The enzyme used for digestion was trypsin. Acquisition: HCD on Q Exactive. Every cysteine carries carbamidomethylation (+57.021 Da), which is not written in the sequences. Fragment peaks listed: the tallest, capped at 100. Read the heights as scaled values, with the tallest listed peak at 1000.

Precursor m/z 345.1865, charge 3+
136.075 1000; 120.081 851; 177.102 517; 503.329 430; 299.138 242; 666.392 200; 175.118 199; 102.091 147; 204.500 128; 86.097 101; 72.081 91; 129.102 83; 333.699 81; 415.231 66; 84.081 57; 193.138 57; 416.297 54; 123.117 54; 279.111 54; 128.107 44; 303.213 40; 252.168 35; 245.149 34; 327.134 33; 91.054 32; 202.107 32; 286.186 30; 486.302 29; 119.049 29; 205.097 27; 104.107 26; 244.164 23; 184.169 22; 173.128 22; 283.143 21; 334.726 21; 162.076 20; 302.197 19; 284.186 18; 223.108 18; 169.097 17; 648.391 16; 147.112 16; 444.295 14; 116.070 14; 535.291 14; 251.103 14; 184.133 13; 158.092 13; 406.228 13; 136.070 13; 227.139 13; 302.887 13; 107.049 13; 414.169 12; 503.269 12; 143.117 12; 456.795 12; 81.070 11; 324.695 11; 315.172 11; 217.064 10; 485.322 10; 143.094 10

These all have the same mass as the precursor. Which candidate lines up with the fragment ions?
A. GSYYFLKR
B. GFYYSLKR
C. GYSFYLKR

Candidate B, GFYYSLKR.

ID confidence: very high, 99%
Peak identities:
175.118  y1+
303.213  y2+
416.297  y3+
503.329  y4+
252.168  y4++
666.392  y5+
333.699  y5++
415.231  y6++
205.097  b2+
158.092  y1-NH3+
286.186  y2-NH3+
485.322  y4-H2O+
486.302  y4-NH3+
324.695  y5-H2O++
406.228  y6-H2O++
177.102  a2+
223.108  int YS-CO
251.103  int YS
299.138  int YY-CO
327.134  int YY
84.081  Imm-K-NH3
86.097  Imm-L/I
120.081  Imm-F
136.075  Imm-Y